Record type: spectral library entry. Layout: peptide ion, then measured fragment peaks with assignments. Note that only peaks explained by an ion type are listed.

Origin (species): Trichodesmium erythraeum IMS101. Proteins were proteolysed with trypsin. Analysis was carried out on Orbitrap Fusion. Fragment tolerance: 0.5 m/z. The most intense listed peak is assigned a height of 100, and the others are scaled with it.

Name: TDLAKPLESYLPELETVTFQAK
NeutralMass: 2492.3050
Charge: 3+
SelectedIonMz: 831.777
peak_list:
  - [136.12, 86, "Imm-Y"]
  - [199.13, 51, "b2-H2O"]
  - [217.16, 25, "b2"]
  - [328.20, 25, "y3-H2O"]
  - [330.19, 45, "b3"]
  - [346.18, 37, "y3"]
  - [401.20, 34, "b4"]
  - [493.30, 42, "y4"]
  - [594.36, 87, "y5"]
  - [595.34, 34, "y5 isotope"]
  - [631.81, 25, "y11^2"]
  - [693.44, 39, "y6"]
  - [739.38, 23, "b7"]
  - [794.44, 63, "y7"]
  - [923.48, 55, "y8"]
  - [924.53, 28, "y8 isotope"]
  - [937.43, 35, "b9-H2O"]
  - [955.48, 39, "b9"]
  - [1036.55, 46, "y9"]
  - [1118.55, 49, "b10"]
  - [1119.55, 38, "b10 isotope"]
  - [1165.53, 28, "y10"]
  - [1231.64, 38, "b11"]
  - [1232.65, 25, "b11 isotope"]
  - [1262.58, 100, "y11"]
  - [1263.63, 84, "y11 isotope"]
How sure: 0.99

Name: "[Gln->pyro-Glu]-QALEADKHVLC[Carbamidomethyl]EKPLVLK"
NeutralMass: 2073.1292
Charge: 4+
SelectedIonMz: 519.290
peak_list:
  - [129.17, 89, "y1-H2O"]
  - [147.14, 41, "y1"]
  - [155.09, 27, "a2"]
  - [183.12, 49, "b2"]
  - [242.16, 24, "y2-H2O"]
  - [243.14, 28, "y2-NH3"]
  - [260.22, 38, "y2"]
  - [425.22, 23, "b4"]
  - [488.23, 39, "b9^2"]
  - [550.33, 42, "y9^2"]
  - [569.41, 100, "y5"]
  - [570.33, 34, "y5 isotope"]
  - [668.35, 40, "y11^2"]
  - [825.40, 23, "y14^2"]
  - [858.37, 35, "b15^2 or b8-H2O"]
  - [859.42, 44, "b8-NH3"]
  - [986.52, 28, "y8"]
How sure: 0.99

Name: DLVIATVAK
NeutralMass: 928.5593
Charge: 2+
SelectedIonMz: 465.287
peak_list:
  - [147.29, 4, "y1"]
  - [201.24, 100, "a2"]
  - [218.24, 15, "y2"]
  - [229.18, 40, "b2"]
  - [317.27, 10, "y3"]
  - [328.22, 7, "b3"]
  - [418.30, 13, "y4"]
  - [419.24, 3, "y4 isotope"]
  - [471.28, 3, "y5-H2O"]
  - [489.31, 25, "y5"]
  - [490.30, 8, "y5 isotope"]
  - [584.39, 2, "y6-H2O"]
  - [602.40, 38, "y6"]
  - [603.36, 15, "y6 isotope"]
  - [701.43, 25, "y7"]
  - [702.44, 14, "y7 isotope"]
How sure: 0.99

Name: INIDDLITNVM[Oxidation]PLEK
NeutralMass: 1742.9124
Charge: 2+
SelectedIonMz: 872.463
peak_list:
  - [200.17, 28, "a2"]
  - [211.12, 22, "b2-NH3"]
  - [228.10, 95, "b2"]
  - [258.16, 19, "y2-H2O"]
  - [276.09, 13, "y2"]
  - [341.17, 17, "b3"]
  - [468.26, 13, "y4-H2O"]
  - [486.25, 100, "y4"]
  - [487.29, 30, "y4 isotope"]
  - [543.27, 14, "a5"]
  - [554.25, 14, "b5-NH3"]
  - [571.29, 25, "b5"]
  - [633.34, 16, "y5"]
  - [656.34, 12, "a6"]
  - [684.31, 14, "b6"]
  - [846.42, 50, "y7"]
  - [947.46, 26, "y8"]
  - [1060.47, 15, "y9"]
How sure: 0.99